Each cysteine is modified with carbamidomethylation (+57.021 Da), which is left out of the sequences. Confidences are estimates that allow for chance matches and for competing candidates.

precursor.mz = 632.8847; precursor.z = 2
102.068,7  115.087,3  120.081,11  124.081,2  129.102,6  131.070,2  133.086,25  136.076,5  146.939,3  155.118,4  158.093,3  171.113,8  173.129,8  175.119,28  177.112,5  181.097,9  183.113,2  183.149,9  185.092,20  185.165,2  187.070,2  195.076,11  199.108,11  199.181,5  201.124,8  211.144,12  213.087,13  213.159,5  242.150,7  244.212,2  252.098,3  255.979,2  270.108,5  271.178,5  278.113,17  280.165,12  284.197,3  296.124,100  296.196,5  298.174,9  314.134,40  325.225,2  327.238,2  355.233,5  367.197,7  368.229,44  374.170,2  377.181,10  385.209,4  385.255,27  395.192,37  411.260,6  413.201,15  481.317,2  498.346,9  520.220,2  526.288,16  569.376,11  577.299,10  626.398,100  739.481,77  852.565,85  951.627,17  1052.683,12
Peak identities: 175.119: y1, 385.255: y3, 569.376: y5, 626.398: y6, 739.481: y7, 852.565: y8, 951.627: y9, 1052.683: y10, 213.087: b2, 314.134: b3, 413.201: b4, 526.288: b5, 158.093: y1-NH3, 271.178: y2-NH3, 368.229: y3-NH3, 481.317: y4-NH3, 195.076: b2-H2O, 296.124: b3-H2O, 395.192: b4-H2O, 185.092: a2, 385.209: a4, 171.113: LG internal, 173.129: TV-CO internal, 181.097: PT-H2O internal, 183.113: TV-H2O internal, 183.149: LP-CO internal, 185.165: VL-CO internal, 199.108: PT internal, 201.124: TV internal, 211.144: LP internal, 213.159: VL internal, 242.150: LGA internal, 280.165: PTV-H2O internal, 284.197: LLG internal, 298.174: PTV internal, 355.233: LLGA internal, 411.260: PTVL internal
Sequence: DPTVLLGALPLR
Assignment confidence: secure
Elemental formula: C58H101N15O16
Explained intensity: 83%
Backbone bonds with an ion: 8 of 11
Measured neutral mass: 1263.755 Da

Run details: Taxon: Homo sapiens. Sample conditions: material: primary macrophages; treatment: influenza A virus infection (H3N2 Udorn); time: 6 h; extract: phosphopeptide enrichment (iron affinity); method: Q Exactive positive DDA top10 HCD, 110 min gradient. The fragmentation method was HCD.